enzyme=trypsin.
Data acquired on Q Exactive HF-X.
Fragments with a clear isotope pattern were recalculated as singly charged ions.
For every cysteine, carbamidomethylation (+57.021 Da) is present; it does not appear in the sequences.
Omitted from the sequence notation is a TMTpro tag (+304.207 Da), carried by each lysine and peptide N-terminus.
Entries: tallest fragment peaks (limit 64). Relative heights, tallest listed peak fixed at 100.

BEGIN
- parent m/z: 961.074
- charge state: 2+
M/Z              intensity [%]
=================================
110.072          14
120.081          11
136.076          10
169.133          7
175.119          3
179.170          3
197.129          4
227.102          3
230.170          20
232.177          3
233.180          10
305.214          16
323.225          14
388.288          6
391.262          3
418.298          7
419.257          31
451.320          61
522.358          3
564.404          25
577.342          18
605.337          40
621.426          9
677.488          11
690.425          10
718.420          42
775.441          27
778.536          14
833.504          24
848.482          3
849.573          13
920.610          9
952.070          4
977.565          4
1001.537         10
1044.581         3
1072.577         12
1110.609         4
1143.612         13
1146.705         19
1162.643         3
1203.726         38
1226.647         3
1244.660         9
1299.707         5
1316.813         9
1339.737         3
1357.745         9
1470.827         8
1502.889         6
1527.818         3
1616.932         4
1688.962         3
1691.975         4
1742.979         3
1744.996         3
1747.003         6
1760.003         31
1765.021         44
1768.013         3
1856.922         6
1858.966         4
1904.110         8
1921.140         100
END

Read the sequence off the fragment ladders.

The uncharged mass of the precursor at m/z 961.074 (2+) is 1920.133 Da.

y ladder as read from the C-terminus, with water plus a proton (19.018) as the base:
y1 451.320: +432.302 = K(+304.21)
y2 564.404: +113.084 = L/I
y3 677.488: +113.084 = L/I
y4 778.536: +101.048 = T
y5 849.573: +71.037 = A
y6 920.610: +71.037 = A
y8 1146.705: +226.095 = tentatively E + P, order unknown
y9 1203.726: +57.021 = G
y10 1316.813: +113.087 = L/I
y11 1502.889: +186.076 = W
Step from the last y ion to MH+: 418.25 = N with the terminal +304.21

b-ion ladder, read starting at the N-terminus, from a single proton (1.007):
b1 419.257: +418.250 = N with the terminal +304.21
b2 605.337: +186.080 = W
b3 718.420: +113.083 = L/I
b4 775.441: +57.021 = G
b6 1001.537: +226.096 = tentatively E + P, order unknown
b7 1072.577: +71.040 = A
b8 1143.612: +71.035 = A
b9 1244.660: +101.048 = T
b10 1357.745: +113.085 = L/I
b11 1470.827: +113.082 = L/I
Between the last b ion and the whole peptide (MH+ - H2O): 432.30 = K(+304.21)

Combined: NWLG[226.096 Da]AATLLK. These steps give only the mass of each gap. I and L are not distinguished.

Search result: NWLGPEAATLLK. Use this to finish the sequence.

226.096 = PE (calculated 226.095)
The peptide's calculated mass is 1920.133 Da.

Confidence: near certain
Marked peaks:
* 227.102 = int. PE
* 305.214 = intact tag
* 391.262 = a1
* 419.257 = b1
* 451.320 = y1
* 564.404 = y2
* 577.342 = a2
* 605.337 = b2
* 677.488 = y3
* 690.425 = a3
* 718.420 = b3
* 775.441 = b4
* 778.536 = y4
* 849.573 = y5
* 920.610 = y6
* 952.070 = p-H2O++
* 1001.537 = b6
* 1044.581 = a7
* 1072.577 = b7
* 1143.612 = b8
* 1146.705 = y8
* 1203.726 = y9
* 1226.647 = b9-H2O
* 1244.660 = b9
* 1316.813 = y10
* 1339.737 = b10-H2O
* 1357.745 = b10
* 1470.827 = b11
* 1502.889 = y11
* 1921.140 = p